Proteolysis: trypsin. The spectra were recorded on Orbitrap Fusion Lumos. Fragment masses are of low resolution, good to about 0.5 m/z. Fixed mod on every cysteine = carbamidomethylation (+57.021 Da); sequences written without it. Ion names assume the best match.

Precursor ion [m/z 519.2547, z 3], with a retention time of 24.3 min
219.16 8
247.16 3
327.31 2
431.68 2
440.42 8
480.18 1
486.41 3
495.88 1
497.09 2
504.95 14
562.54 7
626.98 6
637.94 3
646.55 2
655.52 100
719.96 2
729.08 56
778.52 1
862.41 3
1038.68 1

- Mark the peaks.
  440.42 → y7++
504.95 → y8++
562.54 → y9++
626.98 → y10++
655.52 → y11++
729.08 → y12++
486.41 → y12+++
247.16 → b2
862.41 → y7-NH3
646.55 → y11-H2O++
719.96 → y12-H2O++
219.16 → a2

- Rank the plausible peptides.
  VFGEDEPERPQPR
ID confidence: 99%